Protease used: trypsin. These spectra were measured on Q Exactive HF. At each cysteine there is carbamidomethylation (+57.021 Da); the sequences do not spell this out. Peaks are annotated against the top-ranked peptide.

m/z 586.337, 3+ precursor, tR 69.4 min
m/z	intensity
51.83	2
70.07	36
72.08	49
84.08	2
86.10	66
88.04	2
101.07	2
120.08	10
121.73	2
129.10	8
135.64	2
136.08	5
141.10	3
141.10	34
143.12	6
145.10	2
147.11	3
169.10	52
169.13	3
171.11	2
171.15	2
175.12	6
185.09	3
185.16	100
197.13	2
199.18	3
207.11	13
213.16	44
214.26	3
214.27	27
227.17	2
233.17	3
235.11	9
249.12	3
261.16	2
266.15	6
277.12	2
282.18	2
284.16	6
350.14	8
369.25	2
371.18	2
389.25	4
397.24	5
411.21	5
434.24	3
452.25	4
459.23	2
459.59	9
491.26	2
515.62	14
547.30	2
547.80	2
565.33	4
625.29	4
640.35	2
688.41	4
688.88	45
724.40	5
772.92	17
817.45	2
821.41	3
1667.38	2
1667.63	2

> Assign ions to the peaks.
70.07 = immonium P, 72.08 = immonium V, 84.08 = immonium K-NH3, 86.10 = immonium L/I, 136.08 = immonium Y, 141.10 = int PA-CO, 169.10 = int PA, 175.12 = y1, 185.09 = int PS, 185.16 = a2, 213.16 = b2, 266.15 = int PAP, 282.18 = int LPA, 284.16 = int PSV, 350.14 = int YEG, 389.25 = y3, 397.24 = int PSVI, 452.25 = int PAPSV, 515.62 = y14^3, 547.30 = y9^2, 547.80 = y9^2 13C, 565.33 = b6, 640.35 = y11^2, 688.41 = y6, 688.88 = y12^2, 724.40 = y13^2, 772.92 = y14^2, 817.45 = y7

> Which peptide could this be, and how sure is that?
VLPAPSVIYEGNKTIR
How sure: secure